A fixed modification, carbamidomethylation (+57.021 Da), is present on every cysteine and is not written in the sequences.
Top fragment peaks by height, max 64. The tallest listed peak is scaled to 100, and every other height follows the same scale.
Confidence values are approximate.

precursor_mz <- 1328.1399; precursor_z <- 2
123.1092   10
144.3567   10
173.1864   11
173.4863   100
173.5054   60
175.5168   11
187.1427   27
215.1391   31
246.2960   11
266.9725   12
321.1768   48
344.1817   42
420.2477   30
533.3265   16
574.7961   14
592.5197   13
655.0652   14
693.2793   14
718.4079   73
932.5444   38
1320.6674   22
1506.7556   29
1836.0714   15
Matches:
1. TIELSDDDFLGECEVTLGQIVSSK, probability 0.90
Mods: only the fixed ones
Formula: C113H183N27O44S
Calculated mass: 2654.2633 Da
Precursor error: +0.7 ppm
Intensity explained: 55%
Protein's organism: Mus musculus
Residues whose order the peaks leave open: T1-I2, L4-L10, G11-E12, C13-V15, T16-L17, G18-Q19, S22-K24
Explained peaks: 321.1768 y3 | 420.2477 y4 | 533.3265 y5 | 718.4079 y7 | 932.5444 y9 | 1320.6674 y12 | 1506.7556 y14 | 215.1391 b2 | 344.1817 b3 | 187.1427 a2

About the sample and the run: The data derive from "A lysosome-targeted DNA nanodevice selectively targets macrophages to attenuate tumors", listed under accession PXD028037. Source species: Mus musculus. Protein digestion was performed with trypsin. Which instrument and fragmentation? Orbitrap Fusion Lumos and HCD.